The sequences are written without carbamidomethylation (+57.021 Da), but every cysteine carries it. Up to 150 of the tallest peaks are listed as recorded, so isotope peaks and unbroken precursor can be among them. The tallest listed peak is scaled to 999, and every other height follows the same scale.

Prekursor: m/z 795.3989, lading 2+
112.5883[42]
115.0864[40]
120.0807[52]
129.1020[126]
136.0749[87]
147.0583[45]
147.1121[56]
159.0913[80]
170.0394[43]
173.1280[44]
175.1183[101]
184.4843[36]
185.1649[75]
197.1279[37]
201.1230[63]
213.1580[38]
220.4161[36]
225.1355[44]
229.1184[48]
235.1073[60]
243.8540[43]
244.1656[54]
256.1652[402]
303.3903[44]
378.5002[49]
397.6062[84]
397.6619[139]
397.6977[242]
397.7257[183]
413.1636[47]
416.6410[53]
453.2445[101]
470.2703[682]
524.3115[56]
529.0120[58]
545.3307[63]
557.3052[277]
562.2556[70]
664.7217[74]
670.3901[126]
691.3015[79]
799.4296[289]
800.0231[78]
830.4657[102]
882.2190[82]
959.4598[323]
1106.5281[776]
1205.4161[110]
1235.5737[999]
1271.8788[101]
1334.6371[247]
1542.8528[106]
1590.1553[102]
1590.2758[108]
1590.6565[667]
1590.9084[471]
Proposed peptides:
- AALVEFCEISPPTR (secure)
Mods: only the fixed ones
Elemental formula: C70H112N18O22S
Matched intensity: 54%
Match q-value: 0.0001
Protein: Heterogeneous nuclear ribonucleoprotein l (Hnrnp l), putative (A0A3Q0KBW8)
Taxon: Schistosoma mansoni
Fragment ions: 175.1183 -> y1; 470.2703 -> y4; 557.3052 -> y5; 670.3901 -> y6; 799.4296 -> y7; 959.4598 -> y8; 1106.5281 -> y9; 1235.5737 -> y10; 1334.6371 -> y11; 256.1652 -> b3; 453.2445 -> y4-NH3; 115.0864 -> a2; 173.1280 -> int(IS-CO); 185.1649 -> int(LV-CO); 201.1230 -> int(IS); 213.1580 -> int(LV); 229.1184 -> int(VE); 120.0807 -> imm(F)

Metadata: The biological material was derived from Schistosoma mansoni. Recorded for this sample: material: esophageal fragment of adult worm; time: adult, 45 days after mouse infection. Enzyme: trypsin. Note that the instrument was Q Exactive HF.